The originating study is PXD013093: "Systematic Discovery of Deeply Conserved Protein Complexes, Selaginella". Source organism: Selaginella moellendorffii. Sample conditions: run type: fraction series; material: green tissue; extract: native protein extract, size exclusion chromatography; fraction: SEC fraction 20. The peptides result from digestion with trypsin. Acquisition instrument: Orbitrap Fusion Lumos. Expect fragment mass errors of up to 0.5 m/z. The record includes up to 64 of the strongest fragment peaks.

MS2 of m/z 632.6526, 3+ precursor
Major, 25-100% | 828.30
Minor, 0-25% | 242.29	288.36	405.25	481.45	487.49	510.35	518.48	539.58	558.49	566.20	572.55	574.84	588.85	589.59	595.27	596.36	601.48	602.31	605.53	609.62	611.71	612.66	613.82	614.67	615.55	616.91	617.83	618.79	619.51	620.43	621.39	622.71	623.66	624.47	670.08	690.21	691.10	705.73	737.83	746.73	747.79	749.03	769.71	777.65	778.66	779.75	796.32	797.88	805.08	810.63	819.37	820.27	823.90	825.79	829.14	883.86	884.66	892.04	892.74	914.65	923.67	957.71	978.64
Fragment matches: 487.49 = y(4); 819.37 = y(7); 690.21 = y(12)++; 746.73 = y(13)++; 828.30 = y(14)++; 892.04 = y(15)++; 242.29 = b(2); 405.25 = b(3); 601.48 = b(5)-H2O; 602.31 = b(5)-H2O iso1; 820.27 = y(7) iso1
Peptide call: IQYLTGHYTNM(+15.99)AQAIR
Probability correct: 99%
Formula: C83H130N24O25S | Matched intensity: 56% | Bonds covered: 6 of 15 | Protein match: beta-glucosidase (SELMODRAFT_151109, D8RYS2) | Location: 418-433